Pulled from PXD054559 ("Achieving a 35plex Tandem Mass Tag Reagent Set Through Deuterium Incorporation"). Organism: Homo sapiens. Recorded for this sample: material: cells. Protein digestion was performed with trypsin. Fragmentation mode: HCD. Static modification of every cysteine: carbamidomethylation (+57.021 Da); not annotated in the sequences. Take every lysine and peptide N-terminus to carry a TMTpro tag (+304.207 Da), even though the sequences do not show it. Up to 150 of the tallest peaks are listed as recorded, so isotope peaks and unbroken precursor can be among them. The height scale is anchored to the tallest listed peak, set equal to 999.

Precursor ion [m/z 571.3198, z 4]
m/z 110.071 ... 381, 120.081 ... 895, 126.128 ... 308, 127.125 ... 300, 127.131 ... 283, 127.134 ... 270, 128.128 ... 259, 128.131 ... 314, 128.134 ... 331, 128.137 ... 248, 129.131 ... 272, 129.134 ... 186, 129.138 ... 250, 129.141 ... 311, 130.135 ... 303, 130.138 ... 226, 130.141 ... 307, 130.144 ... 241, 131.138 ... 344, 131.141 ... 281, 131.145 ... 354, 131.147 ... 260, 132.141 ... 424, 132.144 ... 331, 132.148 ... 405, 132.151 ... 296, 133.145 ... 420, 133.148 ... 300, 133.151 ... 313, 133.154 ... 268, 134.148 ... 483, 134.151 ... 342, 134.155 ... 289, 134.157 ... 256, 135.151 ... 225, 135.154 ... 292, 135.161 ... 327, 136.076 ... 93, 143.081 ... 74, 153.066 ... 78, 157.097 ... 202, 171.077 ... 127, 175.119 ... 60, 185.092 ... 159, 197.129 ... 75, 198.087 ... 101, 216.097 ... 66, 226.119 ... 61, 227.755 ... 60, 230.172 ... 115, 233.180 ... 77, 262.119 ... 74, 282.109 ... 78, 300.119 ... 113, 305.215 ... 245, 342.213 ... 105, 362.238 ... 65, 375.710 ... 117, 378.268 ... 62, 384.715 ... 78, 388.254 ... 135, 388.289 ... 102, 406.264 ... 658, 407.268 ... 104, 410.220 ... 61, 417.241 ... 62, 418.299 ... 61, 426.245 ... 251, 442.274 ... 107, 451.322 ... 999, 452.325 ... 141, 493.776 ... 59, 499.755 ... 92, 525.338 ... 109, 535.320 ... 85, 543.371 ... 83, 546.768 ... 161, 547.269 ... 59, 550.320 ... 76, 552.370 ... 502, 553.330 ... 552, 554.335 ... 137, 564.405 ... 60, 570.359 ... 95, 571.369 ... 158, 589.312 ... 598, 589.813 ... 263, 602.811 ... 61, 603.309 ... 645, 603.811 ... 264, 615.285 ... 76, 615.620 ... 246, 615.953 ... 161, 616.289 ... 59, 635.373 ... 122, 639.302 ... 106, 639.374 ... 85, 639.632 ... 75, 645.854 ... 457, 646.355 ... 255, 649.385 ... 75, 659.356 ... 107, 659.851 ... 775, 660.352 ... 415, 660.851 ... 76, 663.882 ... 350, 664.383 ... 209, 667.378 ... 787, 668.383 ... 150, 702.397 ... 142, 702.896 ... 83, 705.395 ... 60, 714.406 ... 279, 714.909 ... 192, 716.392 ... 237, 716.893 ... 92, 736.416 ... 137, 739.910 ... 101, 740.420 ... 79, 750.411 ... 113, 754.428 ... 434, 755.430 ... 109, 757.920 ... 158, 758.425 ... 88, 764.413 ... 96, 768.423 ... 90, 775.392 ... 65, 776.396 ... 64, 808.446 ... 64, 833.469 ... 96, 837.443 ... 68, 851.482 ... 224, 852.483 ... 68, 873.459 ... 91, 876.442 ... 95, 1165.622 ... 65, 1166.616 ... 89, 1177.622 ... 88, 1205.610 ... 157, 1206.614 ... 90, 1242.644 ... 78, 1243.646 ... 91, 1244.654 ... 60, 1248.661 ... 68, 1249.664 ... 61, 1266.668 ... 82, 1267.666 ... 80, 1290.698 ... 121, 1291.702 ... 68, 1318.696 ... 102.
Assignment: unassigned